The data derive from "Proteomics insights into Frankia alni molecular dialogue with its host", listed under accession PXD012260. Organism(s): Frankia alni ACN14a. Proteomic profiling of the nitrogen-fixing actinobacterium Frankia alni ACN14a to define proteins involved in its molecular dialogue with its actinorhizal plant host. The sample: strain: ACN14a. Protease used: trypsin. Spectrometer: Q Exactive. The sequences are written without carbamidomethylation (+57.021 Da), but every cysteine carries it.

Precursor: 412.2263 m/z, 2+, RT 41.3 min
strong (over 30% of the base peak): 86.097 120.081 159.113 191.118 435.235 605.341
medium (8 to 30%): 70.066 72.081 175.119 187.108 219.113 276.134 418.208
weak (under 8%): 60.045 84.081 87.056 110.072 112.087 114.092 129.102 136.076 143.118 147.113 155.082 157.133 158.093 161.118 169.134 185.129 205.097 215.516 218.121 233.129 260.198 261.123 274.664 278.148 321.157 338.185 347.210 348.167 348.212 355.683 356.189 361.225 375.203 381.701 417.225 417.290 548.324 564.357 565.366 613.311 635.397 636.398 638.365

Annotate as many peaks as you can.
ion	m/z
imm. P	70.066
imm. L/I	86.097
imm. R-NH3	112.087
imm. F	120.081
imm. Y	136.076
y1-NH3	158.093
y1	175.119
a2	191.118
FG internal	205.097
b2	219.113
PY-CO internal	233.129
PY internal	261.123
y4^2	274.664
b3	276.134
y2-NH3	321.157
y2	338.185
y3-H2O	417.225
y3-NH3	418.208
y3	435.235
y4	548.324
y5	605.341

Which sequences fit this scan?
AFGLPYR - 99%

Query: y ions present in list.
y1, y2, y3, y4 and y5.

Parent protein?
Dimethyladenosine transferase (FRAAL4043, Q0RII3), residues 67 to 73.

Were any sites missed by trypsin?
No site was missed.

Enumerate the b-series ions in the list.
b2 and b3.